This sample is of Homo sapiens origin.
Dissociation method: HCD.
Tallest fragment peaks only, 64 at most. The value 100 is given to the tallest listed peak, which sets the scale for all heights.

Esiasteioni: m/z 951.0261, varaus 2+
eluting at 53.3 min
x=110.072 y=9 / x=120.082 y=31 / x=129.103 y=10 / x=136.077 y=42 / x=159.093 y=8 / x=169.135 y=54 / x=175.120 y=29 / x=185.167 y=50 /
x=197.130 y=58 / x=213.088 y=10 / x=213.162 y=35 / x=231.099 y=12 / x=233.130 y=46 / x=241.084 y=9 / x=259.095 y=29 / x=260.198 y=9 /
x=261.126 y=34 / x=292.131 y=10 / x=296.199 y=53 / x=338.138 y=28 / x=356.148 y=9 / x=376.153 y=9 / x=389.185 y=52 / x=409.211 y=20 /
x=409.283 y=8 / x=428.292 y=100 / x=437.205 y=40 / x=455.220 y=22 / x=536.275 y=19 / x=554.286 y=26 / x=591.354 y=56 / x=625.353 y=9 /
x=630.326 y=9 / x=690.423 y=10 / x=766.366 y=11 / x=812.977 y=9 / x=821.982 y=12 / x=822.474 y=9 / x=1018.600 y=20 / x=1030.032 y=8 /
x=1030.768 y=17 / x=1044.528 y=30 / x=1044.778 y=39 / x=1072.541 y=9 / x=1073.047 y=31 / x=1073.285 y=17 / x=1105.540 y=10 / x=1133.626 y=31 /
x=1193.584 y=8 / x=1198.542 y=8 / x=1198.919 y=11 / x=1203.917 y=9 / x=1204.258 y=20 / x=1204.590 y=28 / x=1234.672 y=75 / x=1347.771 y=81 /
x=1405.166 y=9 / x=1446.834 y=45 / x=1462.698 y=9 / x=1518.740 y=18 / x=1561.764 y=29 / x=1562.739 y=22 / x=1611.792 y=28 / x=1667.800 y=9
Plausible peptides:
  EEPVVLTDTNLVYPALK, 0.99
Molecular formula: C87H141N19O28; Monoisotopic mass: 1900.0193 Da; Precursor error: +9.6 ppm; Backbone bonds with an ion: 11 of 16; Source protein: Hypoxia-inducible factor 1-alpha inhibitor (HIF1AN, Q9NWT6); Precursor neutral mass: 1900.038 Da; Order not shown by the fragments: T9-L11, P14-A15, L16-K17
Ions assigned: 129.103 (y1-H2O); 136.077 (immonium Y); 169.135 (int(PV-CO)); 185.167 (int(VL-CO)); 197.130 (int(PV)); 213.162 (int(VL)); 231.099 (a2); 233.130 (int(YP-CO)); 241.084 (b2-H2O); 259.095 (b2); 260.198 (y2); 261.126 (int(YP)); 296.199 (int(PVV)); 338.138 (b3-H2O); 356.148 (b3); 409.283 (int(PVVL)); 428.292 (y4); 437.205 (b4-H2O); 455.220 (b4); 536.275 (b5-H2O); 554.286 (b5); 591.354 (y5); 690.423 (y6); 812.977 (y15-H2O²⁺); 821.982 (y15²⁺); 1018.600 (y9); 1133.626 (y10); 1234.672 (y11); 1347.771 (y12); 1446.834 (y13)